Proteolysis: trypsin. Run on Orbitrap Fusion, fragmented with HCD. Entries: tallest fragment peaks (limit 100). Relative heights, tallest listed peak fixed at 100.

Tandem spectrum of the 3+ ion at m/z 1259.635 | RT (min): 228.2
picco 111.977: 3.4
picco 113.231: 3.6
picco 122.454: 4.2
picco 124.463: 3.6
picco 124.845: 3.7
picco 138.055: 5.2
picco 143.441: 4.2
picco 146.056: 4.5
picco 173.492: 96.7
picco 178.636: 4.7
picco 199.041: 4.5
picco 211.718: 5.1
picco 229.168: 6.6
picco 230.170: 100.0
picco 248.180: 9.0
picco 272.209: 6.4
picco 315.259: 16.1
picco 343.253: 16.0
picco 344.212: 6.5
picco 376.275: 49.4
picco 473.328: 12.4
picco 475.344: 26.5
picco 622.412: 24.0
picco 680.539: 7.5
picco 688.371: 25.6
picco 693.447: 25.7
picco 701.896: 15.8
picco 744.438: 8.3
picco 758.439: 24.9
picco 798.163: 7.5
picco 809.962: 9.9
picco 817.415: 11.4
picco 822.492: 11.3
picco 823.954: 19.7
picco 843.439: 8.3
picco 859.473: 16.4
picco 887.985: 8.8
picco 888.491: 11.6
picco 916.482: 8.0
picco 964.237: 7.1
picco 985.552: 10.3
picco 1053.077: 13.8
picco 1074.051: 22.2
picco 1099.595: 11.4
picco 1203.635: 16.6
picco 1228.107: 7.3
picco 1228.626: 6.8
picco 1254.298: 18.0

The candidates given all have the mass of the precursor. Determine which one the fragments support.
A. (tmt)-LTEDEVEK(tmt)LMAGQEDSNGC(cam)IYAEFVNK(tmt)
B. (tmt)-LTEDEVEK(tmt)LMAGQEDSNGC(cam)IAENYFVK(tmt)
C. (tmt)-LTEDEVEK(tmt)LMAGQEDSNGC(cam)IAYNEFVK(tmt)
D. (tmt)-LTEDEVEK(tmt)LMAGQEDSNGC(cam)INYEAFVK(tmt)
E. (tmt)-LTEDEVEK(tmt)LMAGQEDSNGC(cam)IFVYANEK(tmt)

Selected: D, (tmt)-LTEDEVEK(tmt)LMAGQEDSNGC(cam)INYEAFVK(tmt).

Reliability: 99%
Annotated peaks: 230.170: intact tag, 315.259: a1, 343.253: b1, 376.275: y1, 475.344: y2, 622.412: y3, 688.371: b4, 693.447: y4, 701.896: b8++, 758.439: b9++, 817.415: b5, 822.492: y5, 823.954: b10++, 859.473: b11++, 887.985: b12++, 888.491: a6, 916.482: b6, 985.552: y6, 1074.051: b15++, 1099.595: y7